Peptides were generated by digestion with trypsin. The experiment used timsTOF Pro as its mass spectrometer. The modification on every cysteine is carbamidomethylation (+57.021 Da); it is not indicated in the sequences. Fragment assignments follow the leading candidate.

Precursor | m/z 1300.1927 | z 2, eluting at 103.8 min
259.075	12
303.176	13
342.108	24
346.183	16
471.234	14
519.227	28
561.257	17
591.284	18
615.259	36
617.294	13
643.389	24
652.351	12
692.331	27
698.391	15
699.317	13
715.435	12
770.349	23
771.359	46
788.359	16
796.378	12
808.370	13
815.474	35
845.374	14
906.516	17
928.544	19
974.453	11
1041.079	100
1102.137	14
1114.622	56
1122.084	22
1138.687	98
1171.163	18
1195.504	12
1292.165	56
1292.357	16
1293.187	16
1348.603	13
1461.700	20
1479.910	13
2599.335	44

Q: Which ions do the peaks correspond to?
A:
ion	m/z
y2 +QR	303.176
y5 +VQI	643.389
y7 +TA	815.474
y8 +L	928.544
y10 +PL	1138.687
y15(2+)	906.516
y18(2+) +PTA	1041.079
y19(2+) +F	1114.622
y20(2+) +I	1171.163
b2 +(pyro)-QM(ox)	259.075
b4 +IF	519.227
b7 +PTA	788.359
b8 +W	974.453
b11 +M(ox)NL	1348.603
b12 +L	1461.700
b6-H2O	699.317
b7-H2O	770.349

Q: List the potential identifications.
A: {"(pyro)-QM(ox)IFPTAWM(ox)NLLPLLTAVQIQR": "99%"}

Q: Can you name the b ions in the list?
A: b2, b4, b7, b8, b11 and b12.

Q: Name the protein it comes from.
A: Biotinidase (LOC110496519, A0A8C7ULC0, Oncorhynchus mykiss), residues 250 to 271; number of other genes with the same peptide: 2.